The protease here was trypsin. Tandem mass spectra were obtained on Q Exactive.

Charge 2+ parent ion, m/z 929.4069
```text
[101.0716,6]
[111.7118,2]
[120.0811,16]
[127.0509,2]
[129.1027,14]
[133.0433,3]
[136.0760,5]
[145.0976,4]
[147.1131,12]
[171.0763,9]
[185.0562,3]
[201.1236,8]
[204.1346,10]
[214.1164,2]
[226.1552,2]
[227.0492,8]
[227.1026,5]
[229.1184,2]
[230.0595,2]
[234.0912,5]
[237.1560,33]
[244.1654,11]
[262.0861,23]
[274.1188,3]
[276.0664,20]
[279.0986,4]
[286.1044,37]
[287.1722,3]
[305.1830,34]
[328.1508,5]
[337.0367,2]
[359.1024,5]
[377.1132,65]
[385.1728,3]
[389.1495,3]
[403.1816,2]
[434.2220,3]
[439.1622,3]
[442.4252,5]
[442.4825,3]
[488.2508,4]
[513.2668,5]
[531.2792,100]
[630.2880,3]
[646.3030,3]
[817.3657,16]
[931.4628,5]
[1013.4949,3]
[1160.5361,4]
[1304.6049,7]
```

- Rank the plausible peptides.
  #1 TC[Carbamidomethyl]DIGSFM[Oxidation]LGNDPETGK (prob. 99%)

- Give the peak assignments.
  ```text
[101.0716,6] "none"
[111.7118,2] "none"
[120.0811,16] "imm F"
[127.0509,2] "none"
[129.1027,14] "y1-H2O"
[133.0433,3] "imm C(cam)"
[136.0760,5] "none"
[145.0976,4] "none"
[147.1131,12] "y1"
[171.0763,9] "none"
[185.0562,3] "none"
[201.1236,8] "DI-CO internal"
[204.1346,10] "y2"
[214.1164,2] "none"
[226.1552,2] "none"
[227.0492,8] "none"
[227.1026,5] "PE internal"
[229.1184,2] "DI internal"
[230.0595,2] "none"
[234.0912,5] "a2"
[237.1560,33] "none"
[244.1654,11] "none"
[262.0861,23] "b2"
[274.1188,3] "none"
[276.0664,20] "C[Carbamidomethyl]D internal"
[279.0986,4] "none"
[286.1044,37] "none"
[287.1722,3] "y3-H2O"
[305.1830,34] "y3"
[328.1508,5] "PET internal"
[337.0367,2] "none"
[359.1024,5] "b3-H2O"
[377.1132,65] "b3"
[385.1728,3] "PETG internal"
[389.1495,3] "C[Carbamidomethyl]DI internal"
[403.1816,2] "none"
[434.2220,3] "y4"
[439.1622,3] "GSFM[Oxidation] internal"
[442.4252,5] "none"
[442.4825,3] "none"
[488.2508,4] "none"
[513.2668,5] "y5-H2O"
[531.2792,100] "y5"
[630.2880,3] "none"
[646.3030,3] "y6"
[817.3657,16] "y8"
[931.4628,5] "none"
[1013.4949,3] "y10-CH4SO"
[1160.5361,4] "none"
[1304.6049,7] "none"
```

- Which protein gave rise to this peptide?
  Tryptophanase (tnaA, A0AA87NSF4, Treponema medium), residues 380 to 396.

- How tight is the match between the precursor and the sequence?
  +3.9 ppm, based on a calculated m/z of 929.4033.

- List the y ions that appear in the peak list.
  y1, y2, y3, y4, y5, y6 and y8.

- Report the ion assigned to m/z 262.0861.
  That's b2 at m/z 262.0861, in other words the first 2 residues (TC), charge 1+.